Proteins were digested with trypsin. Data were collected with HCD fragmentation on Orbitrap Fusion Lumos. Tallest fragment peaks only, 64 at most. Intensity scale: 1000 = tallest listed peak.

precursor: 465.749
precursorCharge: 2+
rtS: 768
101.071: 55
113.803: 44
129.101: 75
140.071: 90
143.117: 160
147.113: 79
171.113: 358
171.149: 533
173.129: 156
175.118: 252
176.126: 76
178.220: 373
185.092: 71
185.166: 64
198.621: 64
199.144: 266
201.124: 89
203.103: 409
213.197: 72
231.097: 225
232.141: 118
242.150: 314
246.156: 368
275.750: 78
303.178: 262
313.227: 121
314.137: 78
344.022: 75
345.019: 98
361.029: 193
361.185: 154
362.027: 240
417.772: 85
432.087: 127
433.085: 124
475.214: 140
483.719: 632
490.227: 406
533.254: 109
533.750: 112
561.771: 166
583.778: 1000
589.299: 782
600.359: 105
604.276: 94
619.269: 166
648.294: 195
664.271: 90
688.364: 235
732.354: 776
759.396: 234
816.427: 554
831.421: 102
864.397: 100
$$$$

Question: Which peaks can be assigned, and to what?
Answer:
- 175.118: y1 +R
- 246.156: y2 +A
- 361.185: y3 +D
- 490.227: y4 +E
- 619.269: y5 +E
- 732.354: y6 +L
- 831.421: y7 +V
- 199.144: b2 +VV
- 171.149: a2

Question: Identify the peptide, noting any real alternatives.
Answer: VVLEEDAR [almost certain]

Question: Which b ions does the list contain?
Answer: b2.

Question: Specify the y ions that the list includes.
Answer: y1, y2, y3, y4, y5, y6 and y7.

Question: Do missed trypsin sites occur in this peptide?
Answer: No, none.